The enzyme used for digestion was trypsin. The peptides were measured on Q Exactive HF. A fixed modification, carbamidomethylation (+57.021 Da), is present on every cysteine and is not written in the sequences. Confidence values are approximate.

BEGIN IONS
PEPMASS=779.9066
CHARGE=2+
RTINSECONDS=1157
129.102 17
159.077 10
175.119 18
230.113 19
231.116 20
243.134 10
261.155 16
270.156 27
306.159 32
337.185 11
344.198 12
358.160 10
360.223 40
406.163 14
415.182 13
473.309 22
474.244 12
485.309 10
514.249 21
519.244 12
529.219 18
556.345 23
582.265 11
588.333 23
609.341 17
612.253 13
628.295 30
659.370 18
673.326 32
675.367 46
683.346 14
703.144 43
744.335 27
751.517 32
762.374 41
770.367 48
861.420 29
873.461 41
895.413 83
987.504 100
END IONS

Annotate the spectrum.
y9 (987.504), y8 (873.461), y3 (360.223), y5 (588.333), b3 (230.113), y6 (659.370), y1-H2O (129.102), y2 (261.155), internal VDAE (415.182), b2 (159.077)

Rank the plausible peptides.
SAATQINVDAEVVNK [99%]

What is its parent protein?
Uncharacterized protein (PPAR00522_LOCUS3535, A0A7S0URC0, Polytomella parva), residues 35 to 49.

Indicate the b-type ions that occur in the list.
b2 and b3.

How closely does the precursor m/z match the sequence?
The calculated m/z comes out at 779.9072, for an error of -0.8 ppm.